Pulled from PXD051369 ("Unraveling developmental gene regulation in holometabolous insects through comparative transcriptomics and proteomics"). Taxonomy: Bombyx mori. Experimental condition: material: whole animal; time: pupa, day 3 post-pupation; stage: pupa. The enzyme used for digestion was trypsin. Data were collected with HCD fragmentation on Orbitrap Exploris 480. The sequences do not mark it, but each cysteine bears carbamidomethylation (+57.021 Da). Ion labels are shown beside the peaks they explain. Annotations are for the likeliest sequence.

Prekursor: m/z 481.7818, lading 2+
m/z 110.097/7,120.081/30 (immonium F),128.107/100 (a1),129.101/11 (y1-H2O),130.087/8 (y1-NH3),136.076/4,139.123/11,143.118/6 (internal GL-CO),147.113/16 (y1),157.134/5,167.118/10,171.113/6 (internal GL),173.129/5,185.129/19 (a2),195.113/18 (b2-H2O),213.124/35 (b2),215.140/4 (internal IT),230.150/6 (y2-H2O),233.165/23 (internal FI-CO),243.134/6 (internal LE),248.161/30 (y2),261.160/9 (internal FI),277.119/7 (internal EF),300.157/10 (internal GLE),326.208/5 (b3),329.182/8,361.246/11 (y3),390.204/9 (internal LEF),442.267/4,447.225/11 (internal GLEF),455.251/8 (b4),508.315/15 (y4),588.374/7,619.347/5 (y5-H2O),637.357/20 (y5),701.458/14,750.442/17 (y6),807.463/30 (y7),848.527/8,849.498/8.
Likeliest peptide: [Acetyl]-LGLEFITK, probability 90%
PTMs: acetylation on the N-terminus; Molecular formula: C46H75N9O13; Theoretical neutral mass: 961.5484 Da; Precursor mass error: +0.6 ppm; Intensity explained: 84%; Cleavages seen: 7 of 7; Species: Bombyx mori; Neutral mass: 961.549 Da; Stretches of unproven order: none